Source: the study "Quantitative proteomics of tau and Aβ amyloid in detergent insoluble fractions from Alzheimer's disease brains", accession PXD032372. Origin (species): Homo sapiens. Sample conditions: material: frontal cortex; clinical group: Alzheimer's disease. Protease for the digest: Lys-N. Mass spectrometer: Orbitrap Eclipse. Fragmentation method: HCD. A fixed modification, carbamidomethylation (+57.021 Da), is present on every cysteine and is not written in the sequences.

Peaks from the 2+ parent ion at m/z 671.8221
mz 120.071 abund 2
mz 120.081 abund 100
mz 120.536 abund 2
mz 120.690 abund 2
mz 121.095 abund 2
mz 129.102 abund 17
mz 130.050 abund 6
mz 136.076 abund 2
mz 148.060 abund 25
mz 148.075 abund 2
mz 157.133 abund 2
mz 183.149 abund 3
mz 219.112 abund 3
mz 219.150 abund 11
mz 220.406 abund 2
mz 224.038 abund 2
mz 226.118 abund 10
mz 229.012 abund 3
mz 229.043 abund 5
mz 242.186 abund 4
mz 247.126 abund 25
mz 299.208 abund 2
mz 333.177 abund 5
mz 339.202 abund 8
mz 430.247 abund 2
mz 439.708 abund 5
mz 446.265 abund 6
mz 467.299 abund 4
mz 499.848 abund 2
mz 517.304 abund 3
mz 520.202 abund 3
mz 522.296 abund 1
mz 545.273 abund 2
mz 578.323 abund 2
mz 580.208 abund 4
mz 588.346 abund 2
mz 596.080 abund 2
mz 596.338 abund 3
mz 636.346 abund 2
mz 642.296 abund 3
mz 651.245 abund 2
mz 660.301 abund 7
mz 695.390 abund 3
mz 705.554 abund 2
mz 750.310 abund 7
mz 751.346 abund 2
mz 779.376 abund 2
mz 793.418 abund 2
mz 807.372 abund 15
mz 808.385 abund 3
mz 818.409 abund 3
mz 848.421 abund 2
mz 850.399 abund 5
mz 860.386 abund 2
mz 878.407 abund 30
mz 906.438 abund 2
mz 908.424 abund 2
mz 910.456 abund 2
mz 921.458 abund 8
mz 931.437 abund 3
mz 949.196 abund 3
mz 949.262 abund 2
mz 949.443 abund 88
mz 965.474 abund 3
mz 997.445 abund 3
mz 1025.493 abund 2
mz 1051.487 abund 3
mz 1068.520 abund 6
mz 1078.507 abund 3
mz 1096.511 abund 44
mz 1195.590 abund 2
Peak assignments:
- y1, 148.06
- y2, 247.13
- b3, 299.21
- b4, 430.25
- b5, 545.27
- b6, 660.30
- b7, 807.37
- b8, 878.41
- b8^2+, 439.71
- b9, 949.44
- b10, 1096.51
- b11, 1195.59
- y1-H2O, 130.05
- b6-H2O, 642.30
- b9-H2O, 931.44
- b10-H2O, 1078.51
- a7, 779.38
- a10, 1068.52
- int(FA), 219.11
- imm F, 120.08
Peptide candidates:
1) KAVMDDFAAFVE: 99%
PTMs: none; Chemical formula: C61H91N13O19S; Theoretical neutral mass: 1341.6275 Da; Error: +1.6 ppm; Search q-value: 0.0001; Protein: Albumin (ALB, P02768); Location: 569-580; Order not shown by the fragments: K1-V3